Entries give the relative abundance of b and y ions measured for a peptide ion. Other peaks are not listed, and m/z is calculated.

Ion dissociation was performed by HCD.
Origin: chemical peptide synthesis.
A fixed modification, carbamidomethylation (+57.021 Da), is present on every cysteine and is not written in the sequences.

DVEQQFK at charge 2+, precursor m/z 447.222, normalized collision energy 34
147.113	33	y1
215.103	30	b2
294.181	40	y2
344.145	3	b3
422.240	19	y3
550.298	18	y4
679.341	100	y5

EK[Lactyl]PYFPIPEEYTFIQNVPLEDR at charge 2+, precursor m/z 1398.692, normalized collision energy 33
175.119	21	y1
290.146	15	y2
330.166	50	b2
419.188	3	y3
427.219	14	b3
532.273	2	y4
590.282	11	b4
629.325	100	y5
728.394	14	y6
737.350	16	b5
834.403	3	b6
842.437	16	y7
925.452	9	y15(2+)
947.487	3	b7
970.495	30	y8
981.994	1	y16(2+)
1030.520	2	y17(2+)
1083.579	17	y9
1104.055	6	y18(2+)
1230.648	21	y10
1234.113	2	y20(2+)
1331.695	18	y11
1494.759	17	y12
1623.801	12	y13
1752.844	4	y14
1849.897	80	y15
1954.947	2	b15
1962.981	4	y16

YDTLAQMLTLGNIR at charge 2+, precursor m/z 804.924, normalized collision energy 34
175.119	27	y1
279.098	53	b2
288.203	10	y2
380.145	46	b3
402.246	5	y3
459.265	37	y8(2+)
459.267	37	y4
493.229	3	b4
564.266	5	b5
572.352	23	y5
673.399	56	y6
786.483	63	y7
917.524	76	y8
1045.582	95	y9
1116.619	100	y10
1229.703	16	y11
1330.751	7	y12
1445.778	5	y13

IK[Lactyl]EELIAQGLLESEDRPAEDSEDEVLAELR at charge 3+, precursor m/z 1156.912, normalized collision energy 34
175.119	35	y1
288.203	50	y2
314.207	99	b2
343.192	9	b5(2+)
443.250	43	b3
572.293	78	b4
685.377	24	b5
700.435	12	y6
829.478	37	y7
864.924	48	y15(2+)
922.437	15	y16(2+)
944.505	18	y8
1030.474	17	y18(2+)
1094.996	19	y19(2+)
1151.538	20	y20(2+)
1160.579	43	y10
1208.080	12	y21(2+)
1236.590	71	y22(2+)
1300.620	25	y23(2+)
1336.138	100	y24(2+)
1392.680	38	y25(2+)
1449.222	21	y26(2+)
1513.744	17	y27(2+)
1572.739	17	y14
1578.265	22	y28(2+)

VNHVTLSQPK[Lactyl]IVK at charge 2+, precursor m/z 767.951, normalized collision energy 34
147.113	11	y1
214.119	2	b2
246.181	12	y2
351.178	100	b3
359.265	7	y3
450.246	20	b4
551.294	8	b5
559.381	3	y4
656.434	57	y5
661.396	15	y11(2+)
664.378	6	b6
718.417	3	y12(2+)
751.410	4	b7
784.493	3	y6
871.525	28	y7
879.468	11	b8
976.521	4	b9
984.609	19	y8
1085.656	94	y9
1176.637	6	b10
1184.725	33	y10
1289.721	2	b11
1321.784	5	y11

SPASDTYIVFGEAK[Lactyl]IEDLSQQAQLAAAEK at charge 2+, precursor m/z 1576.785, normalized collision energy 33
256.129	78	b3
418.230	97	y4
489.267	71	y5
559.236	80	b6
722.299	92	b7
835.383	86	b8
934.452	100	b9
1144.596	80	y11

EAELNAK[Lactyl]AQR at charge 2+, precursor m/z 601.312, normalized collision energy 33
175.119	21	y1
201.087	24	b2
303.178	13	y2
323.188	1	y5(2+)
330.130	20	b3
374.215	34	y3
380.209	2	y6(2+)
436.751	2	y7(2+)
443.214	1	b4
514.256	1	b9(2+)
557.257	1	b5
574.331	40	y4
628.294	1	b6
645.368	52	y5
759.411	100	y6
828.410	2	b7
872.495	46	y7
899.447	1	b8
1001.537	25	y8
1072.575	1	y9

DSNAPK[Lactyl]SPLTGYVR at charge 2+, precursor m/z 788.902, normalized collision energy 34
175.119	14	y1
203.066	4	b2
274.187	2	y2
317.109	16	b3
388.146	12	b4
494.272	6	y4
595.320	30	y5
595.332	30	y10(2+)
630.851	2	y11(2+)
708.404	2	y6
805.457	44	y7
892.489	44	y8
1092.605	14	y9
1140.553	7	b11
1189.658	100	y10
1260.695	6	y11

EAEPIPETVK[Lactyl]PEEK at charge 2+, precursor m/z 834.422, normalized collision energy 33
147.113	21	y1
201.087	14	b2
276.155	10	y2
330.130	10	b3
427.182	6	b4
502.251	58	y4
564.793	27	y9(2+)
702.367	24	y5
801.435	6	y6
902.483	21	y7
1031.526	7	y8
1128.578	100	y9
1338.715	13	y11

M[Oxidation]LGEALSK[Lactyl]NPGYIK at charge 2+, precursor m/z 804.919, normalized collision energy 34
147.113	36	y1
260.197	21	y2
261.127	57	b2
318.148	21	b3
423.260	8	y3
447.191	14	b4
577.334	100	y5
646.348	10	y11(2+)
691.377	36	y6
891.493	21	y7
978.525	63	y8
1091.609	37	y9
1162.647	36	y10
1291.689	14	y11
1348.711	46	y12